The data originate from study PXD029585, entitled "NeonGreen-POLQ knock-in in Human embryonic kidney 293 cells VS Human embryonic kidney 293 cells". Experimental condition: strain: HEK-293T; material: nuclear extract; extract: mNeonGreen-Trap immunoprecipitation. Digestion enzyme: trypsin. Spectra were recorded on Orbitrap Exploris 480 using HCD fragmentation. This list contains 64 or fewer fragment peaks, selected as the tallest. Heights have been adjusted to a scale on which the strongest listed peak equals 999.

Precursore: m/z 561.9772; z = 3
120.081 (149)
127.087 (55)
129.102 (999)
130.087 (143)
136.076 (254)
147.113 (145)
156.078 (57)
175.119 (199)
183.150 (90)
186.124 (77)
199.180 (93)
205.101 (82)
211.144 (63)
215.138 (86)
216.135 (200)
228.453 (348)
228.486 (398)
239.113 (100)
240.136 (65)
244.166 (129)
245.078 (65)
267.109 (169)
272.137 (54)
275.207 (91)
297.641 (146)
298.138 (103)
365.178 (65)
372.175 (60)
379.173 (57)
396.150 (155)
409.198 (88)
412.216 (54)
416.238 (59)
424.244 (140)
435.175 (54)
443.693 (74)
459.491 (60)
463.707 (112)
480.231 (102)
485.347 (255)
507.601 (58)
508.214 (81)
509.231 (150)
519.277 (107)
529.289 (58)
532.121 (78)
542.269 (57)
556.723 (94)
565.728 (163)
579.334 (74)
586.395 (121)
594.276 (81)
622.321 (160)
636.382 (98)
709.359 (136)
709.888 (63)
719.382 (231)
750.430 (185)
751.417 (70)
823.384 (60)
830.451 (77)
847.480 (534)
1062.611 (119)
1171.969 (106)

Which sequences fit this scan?
  HEELLSKPNGIYRK [firm, 99%]

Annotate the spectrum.
y1 (147.113), y5 (636.382), y6 (750.430), y7 (847.480), y7^2+ (424.244), y9 (1062.611), b2 (267.109), b3 (396.150), b4 (509.231), b5 (622.321), b6 (709.359), y1-H2O (129.102), y1-NH3 (130.087), y7-NH3 (830.451), y10-H2O^2+ (579.334), a2 (239.113), internal-EEL (372.175), imm(Y) (136.076)

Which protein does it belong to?
ATP-binding cassette sub-family B member 10, mitochondrial (ABCB10, Q9NRK6), residues 715 to 728.

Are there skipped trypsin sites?
1; cleavage was missed after R13.

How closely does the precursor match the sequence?
The mass error is -0.4 ppm, as the calculated m/z is 561.9774.